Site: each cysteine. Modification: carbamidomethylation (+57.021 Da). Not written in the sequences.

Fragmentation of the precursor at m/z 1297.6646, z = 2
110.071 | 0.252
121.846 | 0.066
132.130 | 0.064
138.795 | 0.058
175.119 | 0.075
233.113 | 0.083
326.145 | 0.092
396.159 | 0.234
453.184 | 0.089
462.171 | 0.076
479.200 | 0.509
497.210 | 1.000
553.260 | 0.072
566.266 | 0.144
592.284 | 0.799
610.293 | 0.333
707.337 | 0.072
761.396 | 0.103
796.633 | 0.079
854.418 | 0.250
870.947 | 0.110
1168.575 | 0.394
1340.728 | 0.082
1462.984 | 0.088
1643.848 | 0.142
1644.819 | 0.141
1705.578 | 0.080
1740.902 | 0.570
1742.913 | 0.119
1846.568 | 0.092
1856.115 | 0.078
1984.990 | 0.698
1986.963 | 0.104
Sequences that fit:
  (carb)-QSHTLPFPPPPALPFYPASAYPR (prob. 0.40)
Annotated peaks: 497.210 b4+ | 592.284 b5-H2O+ | 1984.990 b18-NH3+ | 1740.902 y16+ | 479.200 b4-H2O+ | 1168.575 y10+ | 610.293 b5+ | 110.071 imm(H) | 854.418 b7+ | 396.159 b3+ | 1643.848 y15+ | 870.947 y16++ | 761.396 y7+ | 326.145 internal SHT | 175.119 y1+ | 707.337 b6+

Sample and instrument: Sample from Homo sapiens. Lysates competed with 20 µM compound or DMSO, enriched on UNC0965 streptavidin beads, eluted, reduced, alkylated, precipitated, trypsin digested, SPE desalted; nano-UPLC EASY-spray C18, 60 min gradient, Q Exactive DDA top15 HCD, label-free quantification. Sample details: strain: MCF7; material: whole cell lysate; extract: affinity pull-down on immobilised UNC0965 (biotinylated UNC0638). Digestion was done with trypsin. Note that the instrument was Q Exactive. Peaks come from MaxQuant's processed lists, in which most multiply charged fragments are given as 1+.